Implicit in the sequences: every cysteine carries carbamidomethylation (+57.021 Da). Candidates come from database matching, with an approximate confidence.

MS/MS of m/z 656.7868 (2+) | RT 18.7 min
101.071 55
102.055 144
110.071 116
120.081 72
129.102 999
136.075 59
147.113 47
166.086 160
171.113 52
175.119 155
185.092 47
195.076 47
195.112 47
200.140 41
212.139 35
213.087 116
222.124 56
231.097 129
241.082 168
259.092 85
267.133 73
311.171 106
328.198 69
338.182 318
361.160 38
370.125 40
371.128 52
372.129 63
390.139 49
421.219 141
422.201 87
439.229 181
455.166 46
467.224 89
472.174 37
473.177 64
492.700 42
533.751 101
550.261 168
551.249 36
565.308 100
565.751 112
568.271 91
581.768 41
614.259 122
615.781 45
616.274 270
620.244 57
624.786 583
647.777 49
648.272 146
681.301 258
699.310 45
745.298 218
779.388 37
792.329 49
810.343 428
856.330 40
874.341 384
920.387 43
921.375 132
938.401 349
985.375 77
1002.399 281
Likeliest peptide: [Gln->pyro-Glu]-QAKQEMM[Oxidation]EYR
Conf.: 99%
Other possibilities: nothing close
PTMs: cyclisation to pyroglutamate on the N-terminus and oxidation on M7
Precursor mass error: +0.2 ppm
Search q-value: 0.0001
Source protein: Desmin (DES, P17661)
Location: 316-325
Residues the ladder does not order: Q1-A2
Peaks accounted for: {"101.071": "immonium Q", "102.055": "immonium E", "136.075": "immonium Y", "175.119": "y1", "311.171": "b3", "328.198": "int AKQ", "338.182": "y2", "421.219": "b4-H2O", "422.201": "b4-NH3", "439.229": "b4", "467.224": "y3", "492.700": "y7-H2O++", "533.751": "y8-CH4SO++", "550.261": "b5-H2O", "551.249": "b5-NH3", "565.751": "y8++", "568.271": "b5", "614.259": "y4", "624.786": "precursor-CH4SO++", "647.777": "precursor-H2O++", "648.272": "precursor-NH3++", "681.301": "b6-H2O", "699.310": "b6", "745.298": "y5", "810.343": "y6-CH4SO", "856.330": "y6-H2O", "874.341": "y6", "938.401": "y7-CH4SO", "985.375": "y7-NH3", "1002.399": "y7"}

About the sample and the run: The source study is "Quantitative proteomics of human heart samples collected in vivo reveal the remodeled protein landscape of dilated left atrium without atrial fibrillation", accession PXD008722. Organism: Homo sapiens. Recorded for this sample: material: right atrium biopsy; clinical group: mitral valve regurgitation; fraction: 3. For digestion, trypsin was used. Mass spectrometer: Q Exactive. Fragmentation method: HCD.